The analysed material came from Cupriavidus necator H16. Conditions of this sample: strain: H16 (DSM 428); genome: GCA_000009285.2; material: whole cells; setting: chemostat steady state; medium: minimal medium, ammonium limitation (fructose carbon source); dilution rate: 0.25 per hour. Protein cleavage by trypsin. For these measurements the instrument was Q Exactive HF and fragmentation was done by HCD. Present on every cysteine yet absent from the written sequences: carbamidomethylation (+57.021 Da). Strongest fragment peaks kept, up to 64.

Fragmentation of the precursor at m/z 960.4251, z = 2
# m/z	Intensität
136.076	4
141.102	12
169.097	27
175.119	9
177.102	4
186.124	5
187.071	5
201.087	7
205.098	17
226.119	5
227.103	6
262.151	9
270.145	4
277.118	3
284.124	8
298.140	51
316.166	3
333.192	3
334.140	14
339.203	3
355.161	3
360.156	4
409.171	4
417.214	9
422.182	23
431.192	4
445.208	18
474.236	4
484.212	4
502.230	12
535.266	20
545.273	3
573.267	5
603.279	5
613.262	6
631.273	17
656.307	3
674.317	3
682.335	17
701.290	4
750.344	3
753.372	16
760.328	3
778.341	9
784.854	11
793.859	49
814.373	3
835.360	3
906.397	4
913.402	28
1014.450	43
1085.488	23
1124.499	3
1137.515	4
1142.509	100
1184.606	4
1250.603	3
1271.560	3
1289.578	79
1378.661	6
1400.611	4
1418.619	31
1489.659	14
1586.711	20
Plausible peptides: {"FGEPAEFGATCAFLCSR": "99%"}
PTMs: only the fixed ones | Molecular formula: C84H122N22O26S2 | Monoisotopic mass: 1918.8342 Da | Explained intensity: 90% | Bond coverage: 15 of 16 | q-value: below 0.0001 | Protein match: Dehydrogenase with different specificities (Related to short-chain alcohol dehydrogenases) (H16_A0931, Q0KD44) | Position in protein: 225-241 | Organism: Cupriavidus necator
Interpreted peaks:
* 1142.509 = y10
* 1289.578 = y11
* 298.140 = int(EPA)
* 793.859 = y14++
* 1014.450 = y8
* 1418.619 = y12
* 913.402 = y7
* 169.097 = int(PA)
* 1085.488 = y9
* 422.182 = y3
* 535.266 = y4
* 1586.711 = y14
* 445.208 = int(PAEF)
* 682.335 = y5
* 205.098 = b2
* 631.273 = b6
* 753.372 = y6
* 334.140 = b3
* 1489.659 = y13
* 141.102 = int(PA-CO)
* 502.230 = b5
* 784.854 = y14-H2O++
* 778.341 = b7
* 262.151 = y2
* 175.119 = y1
* 284.124 = int(GEP)
* 201.087 = int(AE)
* 613.262 = b6-H2O
* 227.103 = int(EP)
* 573.267 = int(PAEFGA)
* 603.279 = a6
* 187.071 = int(GE)
* 431.192 = b4
* 177.102 = a2
* 474.236 = a5
* 1400.611 = y12-H2O
* 906.397 = b9
* 355.161 = int(GEPA)
* 750.344 = a7
* 277.118 = int(EF)
* 1124.499 = y10-H2O
* 835.360 = b8
* 1271.560 = y11-H2O
* 760.328 = b7-H2O